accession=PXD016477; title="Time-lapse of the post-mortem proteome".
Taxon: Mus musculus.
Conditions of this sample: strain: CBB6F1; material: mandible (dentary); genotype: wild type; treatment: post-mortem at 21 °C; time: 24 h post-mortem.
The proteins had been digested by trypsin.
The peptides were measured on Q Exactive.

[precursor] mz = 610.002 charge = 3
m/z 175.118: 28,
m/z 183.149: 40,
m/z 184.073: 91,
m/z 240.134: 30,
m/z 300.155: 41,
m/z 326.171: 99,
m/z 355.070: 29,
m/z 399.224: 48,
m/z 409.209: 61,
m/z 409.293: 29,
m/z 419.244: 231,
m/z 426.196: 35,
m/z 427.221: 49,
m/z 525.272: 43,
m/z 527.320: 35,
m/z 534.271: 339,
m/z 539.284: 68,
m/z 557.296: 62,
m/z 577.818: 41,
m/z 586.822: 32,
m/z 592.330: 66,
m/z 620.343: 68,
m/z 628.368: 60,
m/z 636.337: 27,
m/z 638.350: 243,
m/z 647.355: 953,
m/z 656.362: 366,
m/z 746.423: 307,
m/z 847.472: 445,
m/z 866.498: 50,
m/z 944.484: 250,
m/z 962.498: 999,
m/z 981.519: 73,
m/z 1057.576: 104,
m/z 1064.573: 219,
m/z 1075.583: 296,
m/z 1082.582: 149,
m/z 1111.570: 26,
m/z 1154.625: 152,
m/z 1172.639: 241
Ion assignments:
mz,ion
175.118,y1 +R
419.244,y3 +ML
534.271,y4 +D
647.355,y5 +L
746.423,y6 +V
847.472,y7 +T
962.498,y8 +D
1075.583,y9 +L
1172.639,y10 +P
586.822,y10++
557.296,b5
656.362,b6 +V
866.498,b8 +PL
981.519,b9 +D
1082.582,b10 +T
944.484,y8-H2O
1057.576,y9-H2O
1154.625,y10-H2O
577.818,y10-H2O++
240.134,b2-H2O
426.196,b4-H2O
539.284,b5-H2O
638.350,b6-H2O
1064.573,b10-H2O
628.368,a6
300.155,int. GEL
326.171,int. PLD
399.224,int. GELV
427.221,int. PLDT
Best hit: EKGELVPLDTVLDMLR (0.99)
Modifications: none
Calculated mass: 1826.9812 Da
Backbone bonds with an ion: 10 of 15
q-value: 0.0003
Measured neutral mass: 1826.984 Da
Order taken from the database: E1-L5, M14-L15